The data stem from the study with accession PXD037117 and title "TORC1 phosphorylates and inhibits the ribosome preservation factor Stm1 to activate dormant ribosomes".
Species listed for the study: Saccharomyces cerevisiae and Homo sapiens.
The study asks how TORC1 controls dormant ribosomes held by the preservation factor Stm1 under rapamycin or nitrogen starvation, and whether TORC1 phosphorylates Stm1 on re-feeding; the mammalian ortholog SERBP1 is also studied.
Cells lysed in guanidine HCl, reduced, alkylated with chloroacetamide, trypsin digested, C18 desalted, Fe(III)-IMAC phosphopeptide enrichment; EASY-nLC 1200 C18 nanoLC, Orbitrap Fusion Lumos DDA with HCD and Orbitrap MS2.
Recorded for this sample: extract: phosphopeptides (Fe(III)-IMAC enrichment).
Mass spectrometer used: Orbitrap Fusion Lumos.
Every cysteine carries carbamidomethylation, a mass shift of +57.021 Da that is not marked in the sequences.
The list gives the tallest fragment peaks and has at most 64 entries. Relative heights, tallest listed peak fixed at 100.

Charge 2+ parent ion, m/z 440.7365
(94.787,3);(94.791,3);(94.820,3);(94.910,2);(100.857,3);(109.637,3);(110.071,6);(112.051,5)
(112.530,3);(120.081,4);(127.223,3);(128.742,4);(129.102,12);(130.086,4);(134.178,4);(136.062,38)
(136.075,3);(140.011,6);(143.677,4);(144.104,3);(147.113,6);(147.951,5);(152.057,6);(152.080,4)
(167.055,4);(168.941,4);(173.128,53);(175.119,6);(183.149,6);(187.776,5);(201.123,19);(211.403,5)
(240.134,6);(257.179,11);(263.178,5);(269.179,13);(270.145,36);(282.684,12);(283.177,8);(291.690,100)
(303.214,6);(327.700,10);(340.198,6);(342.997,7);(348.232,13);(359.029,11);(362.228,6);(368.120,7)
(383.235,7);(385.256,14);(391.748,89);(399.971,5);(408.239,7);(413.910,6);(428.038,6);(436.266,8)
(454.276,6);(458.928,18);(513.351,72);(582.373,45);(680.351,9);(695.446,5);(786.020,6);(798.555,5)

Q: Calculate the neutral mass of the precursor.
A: 879.458 Da, obtained as 2 × (m/z − 1.00728).

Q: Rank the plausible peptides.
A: SLS[+79.9663]PLRK (prob. 0.99)

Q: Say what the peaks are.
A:
147.11,y1
303.21,y2
513.35,y4
257.18,y4^2+
680.35,y5
201.12,b2
368.12,b3
129.10,y1-H2O
130.09,y1-NH3
582.37,y5-H3PO4
291.69,y5-H3PO4^2+
348.23,y6-H3PO4^2+
270.15,b3-H3PO4
173.13,a2
391.75,parent-H3PO4^2+